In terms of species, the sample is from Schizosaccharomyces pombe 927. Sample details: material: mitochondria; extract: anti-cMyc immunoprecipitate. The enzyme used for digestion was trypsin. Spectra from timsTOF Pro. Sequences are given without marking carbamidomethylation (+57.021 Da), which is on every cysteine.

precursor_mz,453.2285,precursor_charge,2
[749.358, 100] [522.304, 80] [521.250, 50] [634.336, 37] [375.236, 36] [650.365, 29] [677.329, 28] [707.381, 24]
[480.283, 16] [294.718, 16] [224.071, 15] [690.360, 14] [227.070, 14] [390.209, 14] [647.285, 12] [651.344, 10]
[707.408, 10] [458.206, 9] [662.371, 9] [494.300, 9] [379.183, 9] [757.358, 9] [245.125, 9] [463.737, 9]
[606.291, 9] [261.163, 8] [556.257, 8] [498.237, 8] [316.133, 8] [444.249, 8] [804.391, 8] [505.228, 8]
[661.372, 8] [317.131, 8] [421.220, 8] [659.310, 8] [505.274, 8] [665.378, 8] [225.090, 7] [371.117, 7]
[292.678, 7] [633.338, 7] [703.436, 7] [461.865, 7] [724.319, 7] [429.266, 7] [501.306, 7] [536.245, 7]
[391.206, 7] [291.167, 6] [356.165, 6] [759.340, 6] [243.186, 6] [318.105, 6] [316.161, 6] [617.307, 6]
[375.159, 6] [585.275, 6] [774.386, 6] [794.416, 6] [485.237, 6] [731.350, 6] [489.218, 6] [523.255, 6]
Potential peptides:
1) GVDIMSQR: 0.99
Mods: none | Chemical formula: C36H64N12O13S | Monoisotopic mass: 904.4437 Da | Explained intensity: 27% | Backbone bonds with an ion: 5 of 7 | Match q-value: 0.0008 | Protein's organism: Schizosaccharomyces pombe
Identified fragments: {"y3": 390.209, "b5-H2O": 498.237, "y4": 521.250, "b6-H2O": 585.275, "y5-NH3": 617.307, "y5": 634.336, "b7": 731.350, "y6": 749.358}